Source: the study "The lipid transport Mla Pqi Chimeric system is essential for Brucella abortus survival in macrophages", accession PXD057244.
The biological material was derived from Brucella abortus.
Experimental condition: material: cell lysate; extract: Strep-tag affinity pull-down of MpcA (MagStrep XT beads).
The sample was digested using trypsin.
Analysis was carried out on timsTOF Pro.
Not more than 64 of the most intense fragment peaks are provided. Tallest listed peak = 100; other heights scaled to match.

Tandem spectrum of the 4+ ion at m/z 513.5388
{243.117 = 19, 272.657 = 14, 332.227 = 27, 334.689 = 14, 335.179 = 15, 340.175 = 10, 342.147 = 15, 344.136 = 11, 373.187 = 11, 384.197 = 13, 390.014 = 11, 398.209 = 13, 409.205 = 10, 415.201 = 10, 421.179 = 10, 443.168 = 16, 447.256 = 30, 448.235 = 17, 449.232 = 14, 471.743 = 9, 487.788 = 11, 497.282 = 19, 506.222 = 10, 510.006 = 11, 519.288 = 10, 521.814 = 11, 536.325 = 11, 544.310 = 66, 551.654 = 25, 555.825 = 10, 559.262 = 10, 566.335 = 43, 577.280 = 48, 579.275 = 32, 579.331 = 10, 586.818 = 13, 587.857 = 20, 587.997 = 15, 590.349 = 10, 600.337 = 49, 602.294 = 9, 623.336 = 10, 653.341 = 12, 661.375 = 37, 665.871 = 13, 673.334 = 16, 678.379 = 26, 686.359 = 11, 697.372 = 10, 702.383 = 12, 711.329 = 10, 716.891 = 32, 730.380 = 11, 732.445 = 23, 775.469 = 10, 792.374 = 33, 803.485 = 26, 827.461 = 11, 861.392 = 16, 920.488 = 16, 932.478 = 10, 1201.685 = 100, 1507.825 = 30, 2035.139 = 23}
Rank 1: AAEKPISLAHIAFTGPDGKK
Match confidence: good
Other possibilities: none found
Modifications: none; Precursor mass error: +2.4 ppm; Explained intensity: 22%; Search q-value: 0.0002; Source protein: Thiol:disulfide interchange protein, hypothetical (BruAb1_1956, Q57AS4); Order taken from the database: A1-I11, A12-F13, T14-G15, G18-K20
Fragment matches: 272.657: y5++; 332.227: y3; 447.256: y4; 544.310: y5; 566.335: b11++; 702.383: y7; 716.891: b14-H2O++; 920.488: y9; 1507.825: b15
Looks chimeric with: MKDLNAADVEAAMR (3+), giving 448.235: y4; 577.280: y5; 602.294: b5; 673.334: b6